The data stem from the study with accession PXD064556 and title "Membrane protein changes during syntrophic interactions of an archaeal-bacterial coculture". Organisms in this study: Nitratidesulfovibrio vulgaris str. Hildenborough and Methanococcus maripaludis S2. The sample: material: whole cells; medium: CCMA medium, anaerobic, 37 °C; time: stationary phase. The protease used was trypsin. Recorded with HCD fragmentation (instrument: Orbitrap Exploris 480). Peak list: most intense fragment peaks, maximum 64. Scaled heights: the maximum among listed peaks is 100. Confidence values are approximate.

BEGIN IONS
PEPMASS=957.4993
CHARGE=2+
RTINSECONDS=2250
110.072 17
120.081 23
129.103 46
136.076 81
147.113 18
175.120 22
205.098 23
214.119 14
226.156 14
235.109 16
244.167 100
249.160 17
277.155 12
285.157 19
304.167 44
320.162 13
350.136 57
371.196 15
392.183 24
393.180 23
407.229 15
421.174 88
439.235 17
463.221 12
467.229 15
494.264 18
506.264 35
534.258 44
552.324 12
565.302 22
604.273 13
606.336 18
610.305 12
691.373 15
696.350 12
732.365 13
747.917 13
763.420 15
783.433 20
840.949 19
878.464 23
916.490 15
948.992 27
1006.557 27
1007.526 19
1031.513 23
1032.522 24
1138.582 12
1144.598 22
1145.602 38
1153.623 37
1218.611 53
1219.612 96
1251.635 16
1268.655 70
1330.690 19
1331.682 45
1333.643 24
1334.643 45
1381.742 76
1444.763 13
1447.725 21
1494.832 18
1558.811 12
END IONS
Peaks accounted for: y1 (175.120) | b2 (214.119) | b3 (285.157) | y5 (604.273) | y6 (732.365) | y8 (916.490) | p-NH3^2 (948.992) | y9 (1031.513) | y9+i (1032.522) | y10 (1144.598) | y11 (1330.690) | y13 (1558.811)
Suggested sequence: VNAAN[Deamidated]LWLDALKEQGDR (0.25) or VNAANLWLDALKEQGDR picked at isotope +1 (0.10)